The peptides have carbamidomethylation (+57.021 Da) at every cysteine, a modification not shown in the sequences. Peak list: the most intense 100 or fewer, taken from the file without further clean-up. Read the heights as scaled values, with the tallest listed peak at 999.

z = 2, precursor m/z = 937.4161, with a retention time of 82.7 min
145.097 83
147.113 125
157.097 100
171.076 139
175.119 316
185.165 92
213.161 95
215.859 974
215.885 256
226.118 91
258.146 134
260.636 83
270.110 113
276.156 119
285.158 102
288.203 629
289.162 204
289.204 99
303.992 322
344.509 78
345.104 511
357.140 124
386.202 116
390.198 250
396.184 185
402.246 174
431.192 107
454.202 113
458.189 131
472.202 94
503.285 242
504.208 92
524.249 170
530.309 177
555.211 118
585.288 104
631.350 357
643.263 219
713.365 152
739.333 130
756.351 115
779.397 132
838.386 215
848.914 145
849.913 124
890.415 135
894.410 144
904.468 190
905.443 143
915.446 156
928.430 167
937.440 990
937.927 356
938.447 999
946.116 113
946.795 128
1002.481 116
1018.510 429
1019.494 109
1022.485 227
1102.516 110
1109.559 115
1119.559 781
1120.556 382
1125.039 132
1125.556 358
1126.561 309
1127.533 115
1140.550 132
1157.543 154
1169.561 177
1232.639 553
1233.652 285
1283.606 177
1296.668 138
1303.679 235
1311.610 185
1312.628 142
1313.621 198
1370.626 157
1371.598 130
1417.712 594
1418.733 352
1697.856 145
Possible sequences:
- SPGDFSNFDQEFLNEK | 0.99
Elemental formula: C83H116N20O30; Precursor error: +0.5 ppm; Bonds covered: 10 of 15; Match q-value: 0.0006; Source protein: Protein kinase C delta type (PRKCD, A0A3Q1MRR6); Protein positions: 637-652; Protein's organism: Bos taurus; Measured neutral mass: 1872.818 Da
Peak labels: 147.113 y1; 157.097 a2; 258.146 y2-H2O; 276.156 y2; 357.140 b4; 390.198 y3; 503.285 y4; 504.208 b5; 585.288 y9^2+; 779.397 y6; 890.415 y7-NH3; 928.430 parent-H2O^2+; 1022.485 y8; 1169.561 y9; 1283.606 y10; 1370.626 y11

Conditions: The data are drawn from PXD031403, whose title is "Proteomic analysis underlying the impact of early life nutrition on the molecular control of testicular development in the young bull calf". In terms of species, the sample is from Bos taurus. Protease used: trypsin. Instrument = Q Exactive; fragmentation = HCD.